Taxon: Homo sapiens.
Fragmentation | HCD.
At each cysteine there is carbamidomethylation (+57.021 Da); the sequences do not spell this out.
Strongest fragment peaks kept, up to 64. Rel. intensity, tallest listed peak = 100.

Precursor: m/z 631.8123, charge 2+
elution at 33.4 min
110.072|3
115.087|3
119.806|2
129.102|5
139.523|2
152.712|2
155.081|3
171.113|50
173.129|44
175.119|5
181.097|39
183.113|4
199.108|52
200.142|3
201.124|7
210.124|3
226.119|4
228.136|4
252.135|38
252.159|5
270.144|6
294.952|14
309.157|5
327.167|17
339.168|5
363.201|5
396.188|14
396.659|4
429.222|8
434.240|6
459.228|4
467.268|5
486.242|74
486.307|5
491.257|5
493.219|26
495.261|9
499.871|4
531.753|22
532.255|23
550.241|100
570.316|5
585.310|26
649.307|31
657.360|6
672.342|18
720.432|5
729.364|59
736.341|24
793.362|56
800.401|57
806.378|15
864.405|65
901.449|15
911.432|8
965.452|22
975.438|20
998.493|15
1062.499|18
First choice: SLPTAGSVGGGM(ox)GR (confident, 99%)
Mods: oxidation on M12; Chemical formula: C50H87N17O19S; Explained intensity: 69%; Protein match: Protein Smaug homolog 1 (SAMD4A, Q9UPU9); Position in protein: 580-593; Species: Homo sapiens; Neutral mass: 1261.610 Da; Residues the ladder does not order: S1-L2, G10-G13
Assigned peaks: y6 550.241, y6-CH4SO 486.242, y10 864.405, y9-CH4SO 729.364, y10-CH4SO 800.401, y9 793.362, a2 173.129, int PTA-H2O 252.135, y7 649.307, y7-CH4SO 585.310, y5 493.219, y8 736.341, y12^2 13C 532.255, y12^2 531.753, y11 965.452, y12 1062.499, y8-CH4SO 672.342, int PTAG 327.167, y11-CH4SO 901.449, y5-CH4SO 429.222, b2 201.124, int PTA 270.144, y1 175.119, b2-H2O 183.113